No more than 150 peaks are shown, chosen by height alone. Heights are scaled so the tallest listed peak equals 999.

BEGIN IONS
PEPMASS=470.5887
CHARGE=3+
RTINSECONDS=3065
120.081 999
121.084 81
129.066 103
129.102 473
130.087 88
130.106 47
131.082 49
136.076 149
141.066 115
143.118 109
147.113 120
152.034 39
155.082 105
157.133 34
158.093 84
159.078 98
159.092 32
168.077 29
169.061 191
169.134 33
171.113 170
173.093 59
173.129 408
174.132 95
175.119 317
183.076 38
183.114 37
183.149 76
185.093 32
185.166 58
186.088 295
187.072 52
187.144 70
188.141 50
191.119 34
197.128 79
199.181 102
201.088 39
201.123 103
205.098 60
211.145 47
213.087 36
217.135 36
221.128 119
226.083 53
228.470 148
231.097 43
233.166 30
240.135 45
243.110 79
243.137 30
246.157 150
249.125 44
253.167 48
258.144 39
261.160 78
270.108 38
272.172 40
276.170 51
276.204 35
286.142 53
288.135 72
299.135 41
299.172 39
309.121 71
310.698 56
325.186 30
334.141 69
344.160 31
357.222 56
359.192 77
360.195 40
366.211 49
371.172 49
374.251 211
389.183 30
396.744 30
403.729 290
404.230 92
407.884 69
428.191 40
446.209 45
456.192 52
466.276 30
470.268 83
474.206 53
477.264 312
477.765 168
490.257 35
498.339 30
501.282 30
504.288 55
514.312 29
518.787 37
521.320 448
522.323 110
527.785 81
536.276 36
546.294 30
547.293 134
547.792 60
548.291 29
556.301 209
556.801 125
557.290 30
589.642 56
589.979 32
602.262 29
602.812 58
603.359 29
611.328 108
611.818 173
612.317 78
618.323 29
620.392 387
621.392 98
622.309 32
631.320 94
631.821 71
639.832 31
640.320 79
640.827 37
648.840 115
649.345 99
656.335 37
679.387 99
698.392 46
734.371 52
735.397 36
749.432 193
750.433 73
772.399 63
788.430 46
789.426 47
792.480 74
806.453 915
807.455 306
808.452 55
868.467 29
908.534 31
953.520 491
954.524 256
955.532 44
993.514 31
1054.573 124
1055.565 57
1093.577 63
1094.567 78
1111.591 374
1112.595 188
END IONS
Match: IGQGTFGEVFKAR
ID confidence: confident, 99%
Modifications: none; Calculated monoisotopic mass: 1408.7463 Da; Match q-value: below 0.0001; Protein's organism: Homo sapiens; Precursor neutral mass: 1408.744 Da; Order not fixed by the main ion series: none
Peak assignments: imm F at 120.081, imm F M+1 at 121.084, int GT-CO at 131.082, int GT-H2O at 141.066, a(2)+ at 143.118, y(1)-NH3+ at 158.093, int GT at 159.078, int GE-H2O at 169.061, b(2)+ at 171.113, y(1)+ at 175.119, int GQ at 186.088, int GE at 187.072, int FG at 205.098, int TF-CO at 221.128, int GQG at 243.110, y(2)+ at 246.157, int TF at 249.125, int FK at 276.170, int GEV at 286.142, b(3)+ at 299.172, y(5)++ at 310.698, int FGE at 334.141, int GQGT at 344.160, y(3)-NH3+ at 357.222, y(6)-H2O++ at 366.211, y(3)+ at 374.251, y(7)++ at 403.729, y(7)++ M+1 at 404.230, y(8)++ at 477.264, y(8)++ M+1 at 477.765, y(9)-H2O++ at 518.787, y(4)+ at 521.320, y(4)+ M+1 at 522.323, y(9)++ at 527.785, y(10)-H2O++ at 547.293, y(10)-H2O++ M+1 at 547.792, y(10)-H2O++ M+2 at 548.291, y(10)++ at 556.301, y(10)++ M+1 at 556.801, y(5)-NH3+ at 603.359, y(11)-H2O++ at 611.328, y(11)-NH3++ at 611.818, y(11)-NH3++ M+1 at 612.317, b(12)++ at 618.323, y(5)+ at 620.392, y(5)+ M+1 at 621.392, y(12)-H2O++ at 639.832, y(12)-NH3++ at 640.320, y(12)-NH3++ M+1 at 640.827, y(12)++ at 648.840, y(12)++ M+1 at 649.345, y(6)+ at 749.432, y(6)+ M+1 at 750.433, y(7)-NH3+ at 789.426, y(7)+ at 806.453, y(7)+ M+1 at 807.455, y(7)+ M+2 at 808.452, y(8)+ at 953.520, y(8)+ M+1 at 954.524, y(8)+ M+2 at 955.532, y(9)+ at 1054.573, y(10)-H2O+ at 1093.577, y(10)-NH3+ at 1094.567, y(10)+ at 1111.591, y(10)+ M+1 at 1112.595

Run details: Source organism: Homo sapiens. Sample conditions: strain: HEK-293T; material: nuclear extract; extract: mNeonGreen-Trap immunoprecipitation. The proteins were cleaved with trypsin. The instrument in this experiment was Orbitrap Exploris 480; ions were fragmented by HCD.